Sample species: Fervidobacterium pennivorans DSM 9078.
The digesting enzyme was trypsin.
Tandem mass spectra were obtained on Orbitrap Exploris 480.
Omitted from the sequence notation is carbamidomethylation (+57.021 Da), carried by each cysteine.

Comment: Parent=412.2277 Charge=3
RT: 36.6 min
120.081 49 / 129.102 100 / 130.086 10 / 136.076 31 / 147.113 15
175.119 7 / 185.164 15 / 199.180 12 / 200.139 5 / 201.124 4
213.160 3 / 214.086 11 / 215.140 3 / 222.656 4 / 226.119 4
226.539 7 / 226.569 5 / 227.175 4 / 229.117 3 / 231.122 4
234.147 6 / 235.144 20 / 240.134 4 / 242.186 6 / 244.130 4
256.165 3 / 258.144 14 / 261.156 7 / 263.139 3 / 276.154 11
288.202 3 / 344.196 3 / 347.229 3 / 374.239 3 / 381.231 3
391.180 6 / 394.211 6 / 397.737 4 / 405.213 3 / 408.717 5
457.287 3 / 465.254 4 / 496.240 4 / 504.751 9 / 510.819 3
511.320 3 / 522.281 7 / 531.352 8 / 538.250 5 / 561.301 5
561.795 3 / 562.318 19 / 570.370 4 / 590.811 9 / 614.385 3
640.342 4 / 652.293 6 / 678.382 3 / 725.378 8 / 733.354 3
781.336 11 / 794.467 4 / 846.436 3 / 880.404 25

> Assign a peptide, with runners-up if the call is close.
ILKVENFDEK (prob. 0.99)

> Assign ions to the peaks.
{"120.081": "immonium F", "129.102": "y_1-H2O", "130.086": "y_1-NH3", "147.113": "y_1", "199.180": "a_2", "227.175": "b_2", "258.144": "y_2-H2O", "276.154": "y_2", "391.180": "y_3", "496.240": "y_8-NH3++", "504.751": "y_8++", "538.250": "y_4", "652.293": "y_5", "781.336": "y_6", "880.404": "y_7"}

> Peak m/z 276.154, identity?
m/z 276.154 = y_2; the last 2 residues (EK), charge 1+.

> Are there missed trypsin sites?
1, located after K3.

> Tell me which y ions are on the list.
y1, y2, y3, y4, y5, y6, y7 and y8.

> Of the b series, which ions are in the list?
b2.